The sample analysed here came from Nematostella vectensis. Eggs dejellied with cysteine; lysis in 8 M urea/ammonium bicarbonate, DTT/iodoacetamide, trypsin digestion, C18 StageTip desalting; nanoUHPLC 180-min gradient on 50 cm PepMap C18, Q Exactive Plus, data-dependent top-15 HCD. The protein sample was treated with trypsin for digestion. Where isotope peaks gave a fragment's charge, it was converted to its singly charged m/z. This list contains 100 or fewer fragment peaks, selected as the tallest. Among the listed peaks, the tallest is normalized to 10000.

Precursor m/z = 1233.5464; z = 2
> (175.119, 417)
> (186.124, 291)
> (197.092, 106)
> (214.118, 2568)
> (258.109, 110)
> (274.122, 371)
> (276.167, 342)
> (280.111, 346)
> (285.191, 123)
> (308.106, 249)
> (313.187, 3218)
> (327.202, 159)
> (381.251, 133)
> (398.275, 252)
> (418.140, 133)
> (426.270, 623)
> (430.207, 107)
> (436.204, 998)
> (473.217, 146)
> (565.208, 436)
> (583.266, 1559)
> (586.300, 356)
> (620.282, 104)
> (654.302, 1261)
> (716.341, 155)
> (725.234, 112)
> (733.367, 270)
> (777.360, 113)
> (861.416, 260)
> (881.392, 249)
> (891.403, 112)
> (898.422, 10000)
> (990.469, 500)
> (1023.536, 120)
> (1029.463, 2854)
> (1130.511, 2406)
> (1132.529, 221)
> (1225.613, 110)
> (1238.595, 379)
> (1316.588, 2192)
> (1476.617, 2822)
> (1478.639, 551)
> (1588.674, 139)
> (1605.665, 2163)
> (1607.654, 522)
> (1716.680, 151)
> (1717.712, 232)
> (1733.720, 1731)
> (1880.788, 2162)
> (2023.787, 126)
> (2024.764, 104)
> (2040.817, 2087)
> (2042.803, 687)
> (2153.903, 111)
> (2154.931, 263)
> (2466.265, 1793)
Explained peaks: 898.422 is y7; 313.187 is b3; 1029.463 is y8; 1476.617 is y11; 214.118 is b2; 1130.511 is y9; 1316.588 is y10; 1605.665 is y12; 1880.788 is y14; 2040.817 is y15; 1733.720 is y13; 583.266 is y4; 654.302 is y5; 426.270 is b4; 990.469 is b8; 565.208 is int C[+57.0215]FQE; 175.119 is y1; 274.122 is int IC[+57.0215]; 586.300 is b5; 280.111 is int C[+57.0215]F-CO; 276.167 is y2; 186.124 is a2; 733.367 is b6; 398.275 is a4; 308.106 is int C[+57.0215]F; 881.392 is y7-NH3; 327.202 is int NVI; 716.341 is b6-NH3; 1716.680 is y13-NH3; 418.140 is int QEC[+57.0215]; 2023.787 is y15-NH3; 285.191 is a3; 2153.903 is y16; 258.109 is int QE; 197.092 is b2-NH3
Call: VNVIC[+57.0215]FQEC[+57.0215]WTMPFAFC[+57.0215]TR
Conf.: very high, 99%
Share of listed intensity explained: 86%
Backbone bonds with an ion: 15 of 18
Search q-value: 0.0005
Protein's organism: Nematostella vectensis
Precursor neutral mass: 2465.078 Da
Order not shown by the fragments: V1-N2, P13-F14, F16-C17